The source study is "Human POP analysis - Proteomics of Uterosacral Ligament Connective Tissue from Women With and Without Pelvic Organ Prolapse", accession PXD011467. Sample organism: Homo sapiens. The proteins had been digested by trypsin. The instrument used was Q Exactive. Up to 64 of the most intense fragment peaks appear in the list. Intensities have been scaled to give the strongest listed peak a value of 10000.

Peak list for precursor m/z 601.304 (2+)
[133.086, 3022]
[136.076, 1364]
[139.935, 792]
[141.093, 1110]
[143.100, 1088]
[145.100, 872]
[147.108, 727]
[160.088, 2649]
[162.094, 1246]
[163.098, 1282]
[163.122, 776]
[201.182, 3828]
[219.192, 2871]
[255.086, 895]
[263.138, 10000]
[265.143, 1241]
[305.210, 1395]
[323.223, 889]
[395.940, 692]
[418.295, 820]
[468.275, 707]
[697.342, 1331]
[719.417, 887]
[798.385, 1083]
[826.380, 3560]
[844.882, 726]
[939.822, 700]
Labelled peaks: {"263.138": "y2 +PF", "468.275": "b1 +[iTRAQ8plex]-Y", "697.342": "b4 +GGD", "826.380": "b5 +E", "136.076": "immonium Y", "305.210": "intact tag"}
Plausible peptides:
1) [iTRAQ8plex]-YGGDEIPF - confident, 98%
Molecular formula: C49[13C]7H80N11[15N]O17
Calculated mass: 1200.5970 Da
Matched intensity: 39%
Backbone bonds with an ion: 4 of 7
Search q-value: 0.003
Observed mass: 1200.593 Da
Cleavage: one end was not made by the enzyme
Order taken from the database: G2-D4, P7-F8